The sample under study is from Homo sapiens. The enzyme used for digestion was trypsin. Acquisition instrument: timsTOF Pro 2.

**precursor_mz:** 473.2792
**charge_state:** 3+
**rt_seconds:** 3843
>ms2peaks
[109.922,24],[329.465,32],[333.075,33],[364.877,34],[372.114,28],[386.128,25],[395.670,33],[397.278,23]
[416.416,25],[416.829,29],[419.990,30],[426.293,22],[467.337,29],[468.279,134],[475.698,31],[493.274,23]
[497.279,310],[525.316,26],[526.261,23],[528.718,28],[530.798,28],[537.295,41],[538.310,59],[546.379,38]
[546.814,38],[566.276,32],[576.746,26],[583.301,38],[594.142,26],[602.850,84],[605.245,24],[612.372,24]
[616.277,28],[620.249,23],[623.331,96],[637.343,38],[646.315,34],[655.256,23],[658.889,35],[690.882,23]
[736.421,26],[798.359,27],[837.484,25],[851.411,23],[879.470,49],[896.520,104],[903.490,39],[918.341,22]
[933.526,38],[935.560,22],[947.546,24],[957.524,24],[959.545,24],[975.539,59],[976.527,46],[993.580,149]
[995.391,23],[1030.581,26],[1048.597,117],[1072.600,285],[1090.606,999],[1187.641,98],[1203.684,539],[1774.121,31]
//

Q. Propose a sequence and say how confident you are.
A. TLLPPSLLDHRR
Reliability: 99%

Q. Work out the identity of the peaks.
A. 468.279 y(3) | 583.301 y(4) | 497.279 y(8)++ | 1090.606 y(9) | 1203.684 y(10) | 658.889 y(11)++ | 566.276 y(4)-NH3 | 879.470 y(7)-NH3 | 975.539 y(8)-H2O | 976.527 y(8)-NH3 | 1072.600 y(9)-H2O | 537.295 y(9)-NH3++ | 623.331 int. PPSLLD

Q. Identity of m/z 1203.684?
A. The ion at m/z 1203.684 is y(10), corresponding to the last 10 residues (LPPSLLDHRR), charge 1+.

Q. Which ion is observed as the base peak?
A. The annotation at m/z 1090.606 is y(9), which stands for the last 9 residues (PPSLLDHRR), charge 1+.